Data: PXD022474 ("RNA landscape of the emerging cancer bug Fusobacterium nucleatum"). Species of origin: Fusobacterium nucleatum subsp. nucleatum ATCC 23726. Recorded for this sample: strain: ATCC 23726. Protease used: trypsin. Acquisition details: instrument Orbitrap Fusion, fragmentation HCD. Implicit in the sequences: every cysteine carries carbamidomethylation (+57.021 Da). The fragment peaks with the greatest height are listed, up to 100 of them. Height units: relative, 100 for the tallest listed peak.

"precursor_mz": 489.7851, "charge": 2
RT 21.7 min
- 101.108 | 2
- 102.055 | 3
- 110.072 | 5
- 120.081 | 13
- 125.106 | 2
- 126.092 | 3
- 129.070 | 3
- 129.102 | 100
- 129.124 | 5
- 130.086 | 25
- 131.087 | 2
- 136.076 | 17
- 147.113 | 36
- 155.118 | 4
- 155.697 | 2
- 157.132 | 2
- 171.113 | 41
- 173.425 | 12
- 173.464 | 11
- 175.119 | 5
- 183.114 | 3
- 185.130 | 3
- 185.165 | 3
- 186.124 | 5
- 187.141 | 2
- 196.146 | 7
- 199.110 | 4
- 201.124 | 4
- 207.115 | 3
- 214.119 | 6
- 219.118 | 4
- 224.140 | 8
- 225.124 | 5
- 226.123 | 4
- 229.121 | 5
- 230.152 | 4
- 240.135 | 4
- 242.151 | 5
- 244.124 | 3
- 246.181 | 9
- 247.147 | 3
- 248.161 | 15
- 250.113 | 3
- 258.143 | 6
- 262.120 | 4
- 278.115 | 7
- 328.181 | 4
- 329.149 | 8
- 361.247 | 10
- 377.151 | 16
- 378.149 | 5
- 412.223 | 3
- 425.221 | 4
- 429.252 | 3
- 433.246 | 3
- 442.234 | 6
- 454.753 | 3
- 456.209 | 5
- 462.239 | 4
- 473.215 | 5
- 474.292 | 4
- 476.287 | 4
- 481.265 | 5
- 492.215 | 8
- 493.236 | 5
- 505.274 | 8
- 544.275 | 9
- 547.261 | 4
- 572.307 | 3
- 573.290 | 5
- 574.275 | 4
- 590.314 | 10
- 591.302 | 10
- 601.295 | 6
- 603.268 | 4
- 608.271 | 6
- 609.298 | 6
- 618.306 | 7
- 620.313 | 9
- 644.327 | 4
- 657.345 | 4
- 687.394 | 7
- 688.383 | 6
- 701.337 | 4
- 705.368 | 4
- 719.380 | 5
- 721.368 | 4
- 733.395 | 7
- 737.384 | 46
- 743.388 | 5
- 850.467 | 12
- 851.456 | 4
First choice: KYNVDIVK
Confidence in the match: very high, 98%
Molecular formula: C45H75N11O13
Calculated monoisotopic mass: 977.5546 Da
Error: +1.1 ppm
Bonds covered: 6 of 7
Residues the ladder does not order: N3-V4
What each peak is: 147.11 (y1), 246.18 (y2), 474.29 (y4), 687.39 (y6), 850.47 (y7), 505.27 (b4), 620.31 (b5), 733.40 (b6), 129.10 (y1-H2O), 130.09 (y1-NH3), 603.27 (b5-NH3), 101.11 (a1), 481.27 (parent-NH3++), 136.08 (Y immonium)